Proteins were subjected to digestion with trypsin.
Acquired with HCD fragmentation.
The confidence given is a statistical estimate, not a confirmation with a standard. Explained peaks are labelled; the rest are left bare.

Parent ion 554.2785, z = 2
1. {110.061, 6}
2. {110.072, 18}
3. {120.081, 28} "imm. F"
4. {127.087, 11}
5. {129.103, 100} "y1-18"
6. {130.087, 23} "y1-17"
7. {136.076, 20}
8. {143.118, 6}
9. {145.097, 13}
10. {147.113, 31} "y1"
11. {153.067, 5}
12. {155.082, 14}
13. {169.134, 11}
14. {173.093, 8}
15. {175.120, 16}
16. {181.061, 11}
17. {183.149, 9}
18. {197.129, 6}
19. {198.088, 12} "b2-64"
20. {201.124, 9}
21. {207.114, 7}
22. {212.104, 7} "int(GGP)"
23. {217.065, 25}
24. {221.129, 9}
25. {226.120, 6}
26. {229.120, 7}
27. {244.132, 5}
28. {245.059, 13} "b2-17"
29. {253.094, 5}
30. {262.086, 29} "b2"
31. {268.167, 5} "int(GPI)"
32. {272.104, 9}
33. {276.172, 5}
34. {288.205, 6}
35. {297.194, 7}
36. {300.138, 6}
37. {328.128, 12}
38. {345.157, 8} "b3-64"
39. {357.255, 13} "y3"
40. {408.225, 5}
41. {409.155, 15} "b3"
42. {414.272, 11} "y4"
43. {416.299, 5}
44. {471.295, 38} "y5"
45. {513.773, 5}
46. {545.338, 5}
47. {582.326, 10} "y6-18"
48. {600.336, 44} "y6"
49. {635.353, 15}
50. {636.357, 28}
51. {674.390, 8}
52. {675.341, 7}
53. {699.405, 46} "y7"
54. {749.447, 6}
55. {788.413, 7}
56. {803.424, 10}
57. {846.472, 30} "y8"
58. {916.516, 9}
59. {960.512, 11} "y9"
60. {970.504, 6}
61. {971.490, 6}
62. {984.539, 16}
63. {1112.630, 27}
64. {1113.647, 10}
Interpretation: M[Oxidation]NFVEGGPIK, probability 0.99
Chemical formula: C49H78N12O15S
Theoretical neutral mass: 1106.5430 Da
Precursor mass error: -0.5 ppm
Share of listed intensity explained: 51%
Backbone bonds with an ion: 8 of 9
Residues the ladder does not order: P8-I9